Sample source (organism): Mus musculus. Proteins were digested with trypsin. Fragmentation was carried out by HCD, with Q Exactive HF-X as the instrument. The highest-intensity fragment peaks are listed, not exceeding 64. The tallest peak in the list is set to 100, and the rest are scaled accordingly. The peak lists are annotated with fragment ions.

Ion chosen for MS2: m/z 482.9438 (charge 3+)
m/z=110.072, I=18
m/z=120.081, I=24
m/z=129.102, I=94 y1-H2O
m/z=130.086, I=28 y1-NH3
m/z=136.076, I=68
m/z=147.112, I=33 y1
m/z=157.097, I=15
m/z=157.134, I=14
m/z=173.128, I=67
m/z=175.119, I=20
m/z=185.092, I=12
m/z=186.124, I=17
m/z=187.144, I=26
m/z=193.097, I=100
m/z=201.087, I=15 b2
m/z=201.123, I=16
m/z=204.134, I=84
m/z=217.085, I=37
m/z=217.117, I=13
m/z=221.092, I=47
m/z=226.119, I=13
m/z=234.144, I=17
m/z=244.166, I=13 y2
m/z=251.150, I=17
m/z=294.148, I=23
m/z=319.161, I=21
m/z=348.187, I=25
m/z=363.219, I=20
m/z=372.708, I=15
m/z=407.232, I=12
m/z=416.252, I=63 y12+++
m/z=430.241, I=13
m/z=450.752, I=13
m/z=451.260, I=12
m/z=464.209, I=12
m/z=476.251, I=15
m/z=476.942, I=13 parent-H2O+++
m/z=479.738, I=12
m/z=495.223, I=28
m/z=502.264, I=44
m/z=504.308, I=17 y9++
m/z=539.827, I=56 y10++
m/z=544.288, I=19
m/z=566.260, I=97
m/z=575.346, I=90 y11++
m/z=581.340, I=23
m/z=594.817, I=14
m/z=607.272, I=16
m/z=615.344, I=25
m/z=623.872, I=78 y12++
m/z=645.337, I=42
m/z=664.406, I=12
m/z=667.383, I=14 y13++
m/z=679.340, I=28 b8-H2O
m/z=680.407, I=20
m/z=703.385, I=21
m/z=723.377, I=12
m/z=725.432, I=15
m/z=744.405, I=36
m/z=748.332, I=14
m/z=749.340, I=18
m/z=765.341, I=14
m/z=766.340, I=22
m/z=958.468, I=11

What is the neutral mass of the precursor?
1445.810 Da, from (m/z − 1.00728) × 3.

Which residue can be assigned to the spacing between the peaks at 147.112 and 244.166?
The match is proline (P): gap 97.054, residue mass 97.053.

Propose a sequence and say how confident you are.
(+42.01)-ASPAAASVRPPRPK
Assignment confidence: high
Likely also present: DKFTDSAIAM(+15.99)NSK, charge 3, m/z 481.90; its peaks: y2 234.14, y3 348.19, y4 495.22, y5 566.26, b5 607.27, b7 765.34